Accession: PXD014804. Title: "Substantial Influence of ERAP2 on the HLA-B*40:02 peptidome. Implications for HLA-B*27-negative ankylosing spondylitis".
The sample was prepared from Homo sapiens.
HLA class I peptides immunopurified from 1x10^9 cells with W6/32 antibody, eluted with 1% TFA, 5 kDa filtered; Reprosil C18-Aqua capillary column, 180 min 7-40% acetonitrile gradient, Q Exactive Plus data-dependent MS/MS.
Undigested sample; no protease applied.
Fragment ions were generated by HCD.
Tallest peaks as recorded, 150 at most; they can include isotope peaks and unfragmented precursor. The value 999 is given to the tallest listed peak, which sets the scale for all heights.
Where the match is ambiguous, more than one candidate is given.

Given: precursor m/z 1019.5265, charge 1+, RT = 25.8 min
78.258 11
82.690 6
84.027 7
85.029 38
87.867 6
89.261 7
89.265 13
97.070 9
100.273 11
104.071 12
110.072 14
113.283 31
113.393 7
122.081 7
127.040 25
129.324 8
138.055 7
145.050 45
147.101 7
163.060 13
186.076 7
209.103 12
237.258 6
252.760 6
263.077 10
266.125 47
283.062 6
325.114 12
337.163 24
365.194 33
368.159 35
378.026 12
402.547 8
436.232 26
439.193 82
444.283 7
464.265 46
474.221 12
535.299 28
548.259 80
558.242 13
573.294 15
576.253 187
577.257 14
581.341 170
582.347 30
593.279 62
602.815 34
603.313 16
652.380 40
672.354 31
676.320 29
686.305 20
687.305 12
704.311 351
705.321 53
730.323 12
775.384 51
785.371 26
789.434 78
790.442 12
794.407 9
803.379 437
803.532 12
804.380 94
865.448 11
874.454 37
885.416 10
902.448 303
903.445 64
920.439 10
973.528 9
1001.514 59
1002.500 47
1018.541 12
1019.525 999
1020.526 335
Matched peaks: imm. H = 110.072, internal HA = 209.103, internal HQ = 266.125, internal AHQ = 337.163, internal HQV = 365.194, b3 = 368.159, internal AHQV = 436.232, b4 = 439.193, y4 = 444.283, internal HQVV = 464.265, internal HAHQ = 474.221, a5 = 548.259, b5-H2O = 558.242, b5 = 576.253, b5 isotope = 577.257, y5 = 581.341, y5 isotope = 582.347, y6 = 652.380, a6 = 676.320, b6-H2O = 686.305, b6-H2O isotope = 687.305, b6 = 704.311, b6 isotope = 705.321, a7 = 775.384, b7-H2O = 785.371, y7 = 789.434, y7 isotope = 790.442, b7 = 803.379, b7 isotope = 804.380, a8 = 874.454, b8-NH3 = 885.416, b8 = 902.448, b8 isotope = 903.445, p-H2O = 1001.514, p-NH3 = 1002.500, p = 1019.525, p isotope = 1020.526
Putative peptide: TEHAHQVVV
Conf.: 0.99
PTMs: none | Share of listed intensity explained: 87% | Bond coverage: 7 of 8 | Protein: WD repeat-containing protein 1 (WDR1, O75083) | Species: Homo sapiens